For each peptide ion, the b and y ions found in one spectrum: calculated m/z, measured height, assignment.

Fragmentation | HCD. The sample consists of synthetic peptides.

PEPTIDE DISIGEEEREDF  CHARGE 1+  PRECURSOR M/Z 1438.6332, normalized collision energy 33
MZ:166.086 relInt:2 label:y1
MZ:229.118 relInt:7 label:b2
MZ:281.113 relInt:2 label:y2
MZ:316.150 relInt:10 label:b3
MZ:486.256 relInt:4 label:b5
MZ:566.257 relInt:40 label:y4
MZ:615.298 relInt:3 label:b6
MZ:695.299 relInt:57 label:y5
MZ:744.341 relInt:3 label:b7
MZ:824.342 relInt:32 label:y6
MZ:953.385 relInt:3 label:y7
MZ:1010.406 relInt:10 label:y8
MZ:1029.485 relInt:15 label:b9
MZ:1123.490 relInt:7 label:y9
MZ:1158.527 relInt:21 label:b10
MZ:1210.522 relInt:7 label:y10
MZ:1273.554 relInt:77 label:b11
MZ:1323.606 relInt:100 label:y11

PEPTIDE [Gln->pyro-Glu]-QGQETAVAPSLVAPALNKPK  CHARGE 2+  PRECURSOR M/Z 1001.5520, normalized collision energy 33
MZ:147.113 relInt:2 label:y1
MZ:169.061 relInt:2 label:b2
MZ:244.166 relInt:15 label:y2
MZ:297.119 relInt:100 label:b3
MZ:372.261 relInt:9 label:y3
MZ:426.162 relInt:38 label:b4
MZ:486.303 relInt:13 label:y4
MZ:527.210 relInt:54 label:b5
MZ:598.247 relInt:61 label:b6
MZ:599.388 relInt:8 label:y5
MZ:617.880 relInt:9 label:y12²⁺
MZ:653.398 relInt:4 label:y13²⁺
MZ:670.425 relInt:3 label:y6
MZ:697.315 relInt:22 label:b7
MZ:767.477 relInt:62 label:y7
MZ:768.352 relInt:5 label:b8
MZ:838.515 relInt:32 label:y8
MZ:937.583 relInt:14 label:y9
MZ:1050.667 relInt:4 label:y10
MZ:1137.699 relInt:6 label:y11
MZ:1234.752 relInt:69 label:y12
MZ:1305.789 relInt:36 label:y13
MZ:1404.857 relInt:9 label:y14
MZ:1475.894 relInt:5 label:y15

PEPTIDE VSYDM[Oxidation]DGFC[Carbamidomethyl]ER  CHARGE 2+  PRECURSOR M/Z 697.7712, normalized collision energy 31
MZ:175.119 relInt:27 label:y1
MZ:187.108 relInt:31 label:b2
MZ:304.162 relInt:10 label:y2
MZ:464.192 relInt:39 label:y3
MZ:465.198 relInt:11 label:b4
MZ:465.676 relInt:11 label:y7²⁺
MZ:523.189 relInt:11 label:y8²⁺
MZ:604.721 relInt:14 label:y9²⁺
MZ:611.261 relInt:16 label:y4
MZ:648.237 relInt:3 label:y10²⁺
MZ:668.282 relInt:100 label:y5
MZ:783.309 relInt:73 label:y6
MZ:930.344 relInt:51 label:y7
MZ:931.350 relInt:7 label:b8
MZ:1045.371 relInt:66 label:y8
MZ:1208.435 relInt:25 label:y9
MZ:1295.467 relInt:21 label:y10

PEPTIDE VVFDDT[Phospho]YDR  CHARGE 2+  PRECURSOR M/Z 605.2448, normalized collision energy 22
MZ:175.119 relInt:3 label:y1
MZ:199.144 relInt:46 label:b2
MZ:290.146 relInt:2 label:y2
MZ:346.213 relInt:4 label:b3
MZ:453.209 relInt:3 label:y3
MZ:461.239 relInt:2 label:b4
MZ:506.176 relInt:49 label:y7²⁺
MZ:555.711 relInt:10 label:y8²⁺
MZ:576.266 relInt:1 label:b5
MZ:634.223 relInt:2 label:y4
MZ:749.250 relInt:6 label:y5
MZ:864.277 relInt:17 label:y6
MZ:1011.346 relInt:100 label:y7
MZ:1110.414 relInt:6 label:y8

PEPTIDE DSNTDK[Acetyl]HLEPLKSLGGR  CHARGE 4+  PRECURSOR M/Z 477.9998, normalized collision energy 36
MZ:175.119 relInt:9 label:y1
MZ:203.066 relInt:10 label:b2
MZ:232.140 relInt:2 label:y2
MZ:289.162 relInt:38 label:y3
MZ:309.190 relInt:9 label:y6²⁺
MZ:365.732 relInt:2 label:y7²⁺
MZ:402.246 relInt:25 label:y4
MZ:414.259 relInt:26 label:y8²⁺
MZ:459.605 relInt:3 label:y12³⁺
MZ:478.780 relInt:2 label:y9²⁺
MZ:489.278 relInt:100 label:y5
MZ:497.947 relInt:2 label:y13³⁺
MZ:531.630 relInt:2 label:y14³⁺
MZ:535.322 relInt:5 label:y10²⁺
MZ:603.851 relInt:16 label:y11²⁺
MZ:617.373 relInt:44 label:y6
MZ:688.904 relInt:7 label:y12²⁺
MZ:730.457 relInt:10 label:y7
MZ:746.418 relInt:2 label:y13²⁺
MZ:796.941 relInt:2 label:y14²⁺
MZ:827.510 relInt:28 label:y8
MZ:956.552 relInt:9 label:y9
MZ:1069.636 relInt:7 label:y10